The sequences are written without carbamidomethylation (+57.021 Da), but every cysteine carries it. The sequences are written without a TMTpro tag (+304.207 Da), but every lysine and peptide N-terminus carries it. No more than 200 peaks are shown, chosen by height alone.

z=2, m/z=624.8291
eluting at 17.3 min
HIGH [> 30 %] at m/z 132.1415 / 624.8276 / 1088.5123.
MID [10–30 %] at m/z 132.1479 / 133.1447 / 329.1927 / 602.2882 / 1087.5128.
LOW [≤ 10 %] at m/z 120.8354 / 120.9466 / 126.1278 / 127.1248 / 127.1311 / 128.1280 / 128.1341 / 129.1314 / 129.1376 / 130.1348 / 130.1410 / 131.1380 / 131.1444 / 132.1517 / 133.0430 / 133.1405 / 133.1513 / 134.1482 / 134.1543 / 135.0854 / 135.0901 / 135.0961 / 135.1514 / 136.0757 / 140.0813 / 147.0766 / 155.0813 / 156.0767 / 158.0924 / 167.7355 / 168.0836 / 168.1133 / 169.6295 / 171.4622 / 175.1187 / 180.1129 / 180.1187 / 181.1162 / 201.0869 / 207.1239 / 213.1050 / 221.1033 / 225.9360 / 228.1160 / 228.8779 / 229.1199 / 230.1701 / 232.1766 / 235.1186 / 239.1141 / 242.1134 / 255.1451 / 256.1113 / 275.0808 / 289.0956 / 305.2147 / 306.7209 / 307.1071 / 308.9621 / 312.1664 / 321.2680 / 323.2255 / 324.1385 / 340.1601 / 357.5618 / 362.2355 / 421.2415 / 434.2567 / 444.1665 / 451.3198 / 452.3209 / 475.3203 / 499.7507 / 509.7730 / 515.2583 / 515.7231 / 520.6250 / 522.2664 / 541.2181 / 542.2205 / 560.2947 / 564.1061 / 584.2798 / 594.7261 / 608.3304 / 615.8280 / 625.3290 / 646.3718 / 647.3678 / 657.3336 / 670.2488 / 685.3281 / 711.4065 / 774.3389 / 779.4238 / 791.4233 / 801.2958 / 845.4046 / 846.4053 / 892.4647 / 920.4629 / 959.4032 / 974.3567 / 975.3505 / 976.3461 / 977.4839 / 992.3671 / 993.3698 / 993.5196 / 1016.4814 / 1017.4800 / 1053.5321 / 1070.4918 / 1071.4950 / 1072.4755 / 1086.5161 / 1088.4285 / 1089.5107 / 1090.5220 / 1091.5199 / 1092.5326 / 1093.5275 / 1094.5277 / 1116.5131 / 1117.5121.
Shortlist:
- GLGDSGEGPR (99%)
Modified residues: only the fixed ones
Chemical formula: C45[13C]7H86N14[15N]2O19
Error: +0.5 ppm
Explained intensity: 60%
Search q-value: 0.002
Protein: Aspartate beta-hydroxylase domain-containing protein 1 (Asphd1, Q2TA57)
Location: 102-111
Order not fixed by the main ion series: G3-D4
Identified fragments: reporter ion (126.13), reporter ion (127.12), reporter ion (127.13), reporter ion (128.13), reporter ion (128.13), reporter ion (129.13), reporter ion (129.14), reporter ion (130.13), reporter ion (130.14), reporter ion (131.14), reporter ion (131.14), reporter ion (132.14), reporter ion (132.15), reporter ion (132.15), reporter ion (133.14), reporter ion (133.14), reporter ion (133.15), reporter ion (134.15), reporter ion (134.15), reporter ion (135.15), y1-NH3 (158.09), y1 (175.12), y2-NH3 (255.15), tag ion (305.21), y3-NH3 (312.17), y3 (329.19), b1 (362.24), b2 (475.32), y5 (515.26), y6-H2O (584.28), y6 (602.29), precursor-H2O++ (615.83), precursor++ (624.83), precursor++ iso1 (625.33), b4 (647.37), y8 (774.34), b6 (791.42), a7 (892.46), b7 (920.46), b8 (977.48)

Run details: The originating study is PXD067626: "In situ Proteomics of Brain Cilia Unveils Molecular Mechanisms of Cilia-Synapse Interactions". The material is from Mus musculus. The sample: extract: streptavidin-enriched biotinylated proteins; fraction: fraction 2. Enzymatic digestion was performed using trypsin. Fragmentation technique: HCD.